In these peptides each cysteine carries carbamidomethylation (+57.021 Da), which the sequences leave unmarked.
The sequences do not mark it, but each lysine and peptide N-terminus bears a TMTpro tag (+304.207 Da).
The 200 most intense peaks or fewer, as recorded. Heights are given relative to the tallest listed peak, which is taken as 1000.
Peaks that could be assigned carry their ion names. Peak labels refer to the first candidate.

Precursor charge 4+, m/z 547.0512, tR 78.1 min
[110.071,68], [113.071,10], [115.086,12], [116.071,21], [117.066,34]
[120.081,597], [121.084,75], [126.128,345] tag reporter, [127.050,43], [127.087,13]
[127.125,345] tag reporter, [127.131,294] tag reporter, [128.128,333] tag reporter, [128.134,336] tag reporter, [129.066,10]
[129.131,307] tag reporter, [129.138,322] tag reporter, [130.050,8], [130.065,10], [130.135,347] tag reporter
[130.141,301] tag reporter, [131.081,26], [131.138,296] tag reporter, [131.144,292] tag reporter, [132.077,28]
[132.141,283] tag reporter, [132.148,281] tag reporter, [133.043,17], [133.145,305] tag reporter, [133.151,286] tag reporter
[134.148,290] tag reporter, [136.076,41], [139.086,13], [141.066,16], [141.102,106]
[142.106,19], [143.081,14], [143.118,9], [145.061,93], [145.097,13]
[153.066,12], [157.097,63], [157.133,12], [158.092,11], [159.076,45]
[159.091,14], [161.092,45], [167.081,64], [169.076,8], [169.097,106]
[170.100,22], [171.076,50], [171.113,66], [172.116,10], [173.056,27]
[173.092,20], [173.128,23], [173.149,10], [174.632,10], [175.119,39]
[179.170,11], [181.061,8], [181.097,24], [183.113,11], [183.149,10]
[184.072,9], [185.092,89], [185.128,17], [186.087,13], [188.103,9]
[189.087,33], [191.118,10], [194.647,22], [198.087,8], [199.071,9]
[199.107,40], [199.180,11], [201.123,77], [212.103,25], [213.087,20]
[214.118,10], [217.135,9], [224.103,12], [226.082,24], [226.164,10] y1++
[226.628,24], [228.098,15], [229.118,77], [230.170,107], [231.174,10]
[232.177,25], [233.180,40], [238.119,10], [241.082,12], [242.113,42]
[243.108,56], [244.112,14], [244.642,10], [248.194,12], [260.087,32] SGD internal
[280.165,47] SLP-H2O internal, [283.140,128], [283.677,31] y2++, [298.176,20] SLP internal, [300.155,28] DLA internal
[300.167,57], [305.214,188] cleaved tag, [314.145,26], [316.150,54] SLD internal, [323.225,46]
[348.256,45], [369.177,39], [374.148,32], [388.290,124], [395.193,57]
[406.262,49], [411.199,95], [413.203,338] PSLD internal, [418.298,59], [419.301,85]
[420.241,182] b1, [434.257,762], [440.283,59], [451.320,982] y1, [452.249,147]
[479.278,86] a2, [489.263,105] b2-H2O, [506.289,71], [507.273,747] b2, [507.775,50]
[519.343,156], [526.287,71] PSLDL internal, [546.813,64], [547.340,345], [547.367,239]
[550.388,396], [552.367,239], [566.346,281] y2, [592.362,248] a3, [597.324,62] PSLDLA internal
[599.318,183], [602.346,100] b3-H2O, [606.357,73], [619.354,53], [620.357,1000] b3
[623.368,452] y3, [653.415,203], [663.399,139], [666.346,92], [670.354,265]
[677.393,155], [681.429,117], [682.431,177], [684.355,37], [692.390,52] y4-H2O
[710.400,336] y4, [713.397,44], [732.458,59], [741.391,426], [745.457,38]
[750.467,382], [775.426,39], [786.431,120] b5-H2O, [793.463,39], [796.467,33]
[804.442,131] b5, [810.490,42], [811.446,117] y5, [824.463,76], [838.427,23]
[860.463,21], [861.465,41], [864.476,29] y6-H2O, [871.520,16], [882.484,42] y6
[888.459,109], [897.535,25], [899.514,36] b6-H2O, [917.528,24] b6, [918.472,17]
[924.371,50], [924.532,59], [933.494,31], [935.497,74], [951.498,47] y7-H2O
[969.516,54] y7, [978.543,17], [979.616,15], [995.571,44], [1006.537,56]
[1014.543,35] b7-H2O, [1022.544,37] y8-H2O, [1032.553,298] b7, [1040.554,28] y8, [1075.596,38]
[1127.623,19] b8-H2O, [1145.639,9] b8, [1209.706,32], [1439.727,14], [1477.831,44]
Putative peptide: DSLPSLDLASATSGDK
P(correct): 99%
Modifications: only the fixed ones
Precursor mass error: -0.6 ppm
Matched intensity: 54%
Cleavages seen: 14 of 15
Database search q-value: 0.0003
Taxon: Rattus norvegicus
Measured neutral mass: 2184.176 Da
Residues whose order the peaks leave open: P4-S5

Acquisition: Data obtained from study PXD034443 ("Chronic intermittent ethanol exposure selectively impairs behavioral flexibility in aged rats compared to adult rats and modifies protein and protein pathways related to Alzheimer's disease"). The sample originates from Rattus norvegicus. The sample: material: hippocampus; time: young adult (8 weeks old at start); tmt mix: ethanol gavage and water gavage rats; fraction: 24. Digest: trypsin. The spectra were recorded on Q Exactive HF.